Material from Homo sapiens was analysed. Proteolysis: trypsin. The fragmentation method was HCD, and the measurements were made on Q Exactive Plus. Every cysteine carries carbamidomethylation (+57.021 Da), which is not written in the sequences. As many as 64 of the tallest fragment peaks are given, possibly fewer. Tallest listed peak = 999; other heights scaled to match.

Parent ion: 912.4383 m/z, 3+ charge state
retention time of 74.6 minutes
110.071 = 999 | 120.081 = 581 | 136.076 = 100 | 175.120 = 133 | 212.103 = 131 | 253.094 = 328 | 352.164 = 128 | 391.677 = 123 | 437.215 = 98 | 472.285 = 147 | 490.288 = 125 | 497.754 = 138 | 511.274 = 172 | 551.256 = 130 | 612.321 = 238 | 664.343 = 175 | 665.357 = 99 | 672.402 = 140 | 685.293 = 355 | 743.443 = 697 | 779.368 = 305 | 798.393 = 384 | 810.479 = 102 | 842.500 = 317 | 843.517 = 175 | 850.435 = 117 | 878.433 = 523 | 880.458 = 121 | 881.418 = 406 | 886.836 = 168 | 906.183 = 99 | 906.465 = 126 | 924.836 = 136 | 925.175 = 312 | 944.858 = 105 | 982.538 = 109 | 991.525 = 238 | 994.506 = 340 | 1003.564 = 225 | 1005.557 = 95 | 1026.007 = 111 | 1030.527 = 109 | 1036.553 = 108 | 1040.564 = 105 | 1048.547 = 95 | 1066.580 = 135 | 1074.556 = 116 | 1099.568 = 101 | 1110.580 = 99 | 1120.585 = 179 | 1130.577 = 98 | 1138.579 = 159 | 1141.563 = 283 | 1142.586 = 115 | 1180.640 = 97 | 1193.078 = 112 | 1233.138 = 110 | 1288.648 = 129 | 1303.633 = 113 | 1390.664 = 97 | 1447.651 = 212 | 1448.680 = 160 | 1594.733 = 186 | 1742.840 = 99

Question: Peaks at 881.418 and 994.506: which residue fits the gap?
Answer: The step is 113.088; leucine or isoleucine (L/I) has residue mass 113.084 and matches it.

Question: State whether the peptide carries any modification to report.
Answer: No, none to report.

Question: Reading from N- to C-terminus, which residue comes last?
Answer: Arginine [R].

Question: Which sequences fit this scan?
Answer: HDVGEFPVLFFGSNDYLWTHQAR
Probability: 0.99

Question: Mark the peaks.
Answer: imm(H) = 110.071; imm(F) = 120.081; imm(Y) = 136.076; y1 = 175.120; b2 = 253.094; b3 = 352.164; b7^2 = 391.677; b9^2 = 497.754; y4 = 511.274; y5 = 612.321; b6 = 685.293; y6 = 798.393; b8 = 881.418; b9 = 994.506; y17^2 = 1026.007; y8 = 1074.556; b10 = 1141.563; b11 = 1288.648; y10 = 1303.633; y11 = 1390.664; y12 = 1447.651; y13 = 1594.733